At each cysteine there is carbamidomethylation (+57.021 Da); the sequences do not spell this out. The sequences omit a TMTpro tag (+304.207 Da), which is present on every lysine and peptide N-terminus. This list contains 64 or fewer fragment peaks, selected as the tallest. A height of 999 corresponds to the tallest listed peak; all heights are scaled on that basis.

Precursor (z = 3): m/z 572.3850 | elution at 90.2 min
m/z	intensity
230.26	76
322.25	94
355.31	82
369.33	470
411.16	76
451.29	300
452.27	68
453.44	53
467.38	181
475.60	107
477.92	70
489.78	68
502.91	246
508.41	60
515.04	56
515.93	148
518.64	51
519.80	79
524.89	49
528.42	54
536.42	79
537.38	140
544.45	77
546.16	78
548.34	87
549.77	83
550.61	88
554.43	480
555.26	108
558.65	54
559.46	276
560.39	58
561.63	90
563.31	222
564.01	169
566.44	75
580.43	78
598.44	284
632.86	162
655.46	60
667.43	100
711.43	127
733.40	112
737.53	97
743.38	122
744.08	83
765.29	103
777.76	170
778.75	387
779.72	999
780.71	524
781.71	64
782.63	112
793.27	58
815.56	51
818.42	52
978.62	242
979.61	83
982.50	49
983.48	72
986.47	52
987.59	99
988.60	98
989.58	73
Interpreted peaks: 369.33 b1^2+, 451.29 y1, 452.27 y1 iso1, 467.38 b3^2+, 489.78 y6^2+, 502.91 b4^2+, 550.61 b5-H2O^2+, 559.46 b5^2+, 580.43 y2-H2O, 598.44 y2, 632.86 b6^2+, 711.43 y3, 737.53 b1, 782.63 y4, 978.62 y6, 979.61 y6 iso1
Matches: {"KPVAIFK": "98%"}
Error: +0.3 ppm; Explained intensity: 32%; Bonds covered: 5 of 6; Protein match: ATP-dependent DNA helicase Q5 (RECQL5, O94762); Residues: 211-217

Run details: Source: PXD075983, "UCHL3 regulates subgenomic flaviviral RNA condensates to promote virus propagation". The sample material stems from Homo sapiens. Biotin-labelled proteins captured on streptavidin magnetic beads, eluted by boiling, digested, TMT labelled, peptides fractionated; LC-MS/MS on Q Exactive Orbitrap. Experimental condition: strain: HEK293; material: streptavidin pulldown of cell lysate; extract: biotinylated proteins (BASU proximity labelling, streptavidin enrichment); mixed conditions: ZIKV sfRNA-BoxB or control RNA motif, Zika virus or mock infection. Protease: trypsin. Run on Q Exactive HF, fragmented with CID. Fragment tolerance: 0.5 m/z.